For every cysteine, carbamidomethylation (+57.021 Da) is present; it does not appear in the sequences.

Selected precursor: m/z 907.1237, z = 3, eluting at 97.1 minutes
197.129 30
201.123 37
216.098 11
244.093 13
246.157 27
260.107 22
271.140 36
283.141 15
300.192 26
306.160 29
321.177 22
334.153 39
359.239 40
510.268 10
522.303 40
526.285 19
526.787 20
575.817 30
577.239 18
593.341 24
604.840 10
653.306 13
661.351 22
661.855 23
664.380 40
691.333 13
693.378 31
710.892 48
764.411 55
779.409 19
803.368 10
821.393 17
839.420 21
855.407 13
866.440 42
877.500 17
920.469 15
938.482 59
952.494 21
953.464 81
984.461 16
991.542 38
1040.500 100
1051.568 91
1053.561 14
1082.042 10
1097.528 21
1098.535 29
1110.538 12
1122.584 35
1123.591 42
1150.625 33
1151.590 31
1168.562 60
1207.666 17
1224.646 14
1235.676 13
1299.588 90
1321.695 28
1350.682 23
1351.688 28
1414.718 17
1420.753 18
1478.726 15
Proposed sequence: VPPETIDSVIVGNVMQSSSDAAYLAR (98%)
PTMs: none
Calculated mass: 2718.3534 Da
Intensity explained: 55%
Bond coverage: 19 of 25
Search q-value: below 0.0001
Protein: 3-ketoacyl-CoA thiolase, mitochondrial (Acaa2, Q8BWT1)
Protein positions: 46-71
Taxon: Mus musculus
Residues whose order the peaks leave open: V1-P2, P3-T5, I6-S8, A25-R26
Marked peaks: 1040.500 y10, 1051.568 b10, 1299.588 y12, 953.464 y9, 1168.562 y11, 938.482 b9, 866.440 y8, 359.239 y3, 522.303 y4, 664.380 y6, 271.140 int(VGN), 1150.625 b11, 197.129 b2, 1098.535 y21(2+), 1321.695 b13, 246.157 y2, 300.192 int(SVI), 593.341 y5, 260.107 int(MQ), 839.420 b8, 779.409 y7, 1420.753 b14, 1207.666 b12, 821.393 b8-H2O, 920.469 b9-H2O, 691.333 y13-NH3(2+), 216.098 int(QS)

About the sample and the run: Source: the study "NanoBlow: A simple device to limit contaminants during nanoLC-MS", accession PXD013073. The analysed material came from Mus musculus. Sample conditions: material: brain tryptic digest; dose: 100 ng peptide injected. Protease for the digest: trypsin. For these measurements the instrument was Q Exactive and fragmentation was done by HCD.